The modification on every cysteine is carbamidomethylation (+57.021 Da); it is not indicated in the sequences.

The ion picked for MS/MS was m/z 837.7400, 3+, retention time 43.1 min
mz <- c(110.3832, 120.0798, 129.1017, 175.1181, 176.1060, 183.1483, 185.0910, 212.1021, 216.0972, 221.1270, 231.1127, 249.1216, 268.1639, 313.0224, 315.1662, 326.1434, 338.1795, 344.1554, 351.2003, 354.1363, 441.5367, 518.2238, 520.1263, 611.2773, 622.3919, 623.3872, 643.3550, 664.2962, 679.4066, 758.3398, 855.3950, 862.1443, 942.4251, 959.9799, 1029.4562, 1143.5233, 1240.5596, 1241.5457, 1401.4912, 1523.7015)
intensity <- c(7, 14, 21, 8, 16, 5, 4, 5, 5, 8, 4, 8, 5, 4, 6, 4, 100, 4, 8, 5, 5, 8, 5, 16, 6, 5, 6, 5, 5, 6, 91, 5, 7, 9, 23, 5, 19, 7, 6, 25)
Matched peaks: y1+ +R at 175.1181, y2+ +Y at 338.1795, y5+ +GTD at 611.2773, y6+ +F at 758.3398, y7+ +P at 855.3950, y8+ +S at 942.4251, y9+ +S at 1029.4562, y11+ +PN at 1240.5596, y12++ +S at 664.2962, y14+ +PV at 1523.7015, y18++ at 959.9799, b2+ +FT at 249.1216, b2-H2O+ at 231.1127, a2+ at 221.1270, int. SP at 185.0910, int. PN at 212.1021, int. SQ at 216.0972, int. GPI at 268.1639, int. PFGTD at 518.2238, int. PIKPVS at 622.3919, imm F at 120.0798
Peptide: FTSQQ[Deamidated]GPIKPVSPNSSPFGTDYR
Confidence: 55%
Alternative assignments: FTSQ[Deamidated]QGPIKPVSPNSSPFGTDYR, probability 35%; FTSQQGPIKPVSPNSSPFGTDYR with an M+1 precursor, probability 5%
Protein match: CTTNBP2 N-terminal-like protein (CTTNBP2NL, Q9P2B4); Taxon: Homo sapiens; Precursor neutral mass: 2510.198 Da

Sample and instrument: The analysed material came from Homo sapiens. Protein digestion was performed with trypsin. Fragmentation | HCD.